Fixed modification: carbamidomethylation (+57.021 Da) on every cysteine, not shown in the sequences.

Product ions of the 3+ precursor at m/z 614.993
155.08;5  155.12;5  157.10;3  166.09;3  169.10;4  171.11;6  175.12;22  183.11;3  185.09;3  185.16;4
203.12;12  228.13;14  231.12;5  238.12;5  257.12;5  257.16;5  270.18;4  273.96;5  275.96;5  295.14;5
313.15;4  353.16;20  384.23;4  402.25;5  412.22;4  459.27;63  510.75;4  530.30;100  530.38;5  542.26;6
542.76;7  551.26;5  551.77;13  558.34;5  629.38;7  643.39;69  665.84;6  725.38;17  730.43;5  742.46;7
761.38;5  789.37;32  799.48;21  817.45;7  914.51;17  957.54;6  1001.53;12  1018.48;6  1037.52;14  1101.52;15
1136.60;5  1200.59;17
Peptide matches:
#1 VMM[Oxidation]RPASPGTGVIAGGAVR | 0.75
#2 VMMRP[Oxidation]ASPGTGVIAGGAVR | 0.10
#3 VM[Oxidation]MRPASPGTGVIAGGAVR | 0.05
Labelled peaks, assuming the first:
175.12  y1
402.25  y4
459.27  y5
530.30  y6
643.39  y7
742.46  y8
799.48  y9
957.54  y11
231.12  b2
789.37  b7
1101.52  b11
551.26  b11++
1200.59  b12
257.16  y2-NH3
725.38  b7-CH4SO
1037.52  b11-CH4SO
542.26  b11-H2O++
203.12  a2
761.38  a7
155.08  internal PG
157.10  internal GV
169.10  internal PA
171.11  internal AV
185.09  internal SP
228.13  internal GAV
257.12  internal AGGA
270.18  internal GVI
313.15  internal ASPG
412.22  internal PGTGV
542.76  b11-H2O++ 13C

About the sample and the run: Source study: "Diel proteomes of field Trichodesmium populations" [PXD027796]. Hand-picked colonies rinsed in filtered seawater, collected on 0.2 µm filters and flash frozen; SDS protein extraction, tube-gel trypsin digestion; 4 h C18 nanoLC gradient on a Q Exactive HF, MS1 m/z 380-1280, data-dependent acquisition. The sample: organism: Trichodesmium; material: colonies of mixed morphology; setting: open ocean surface, subtropical Atlantic; extract: SDS protein extract, tryptic digest. The peptides result from digestion with trypsin. The instrument was Q Exactive HF.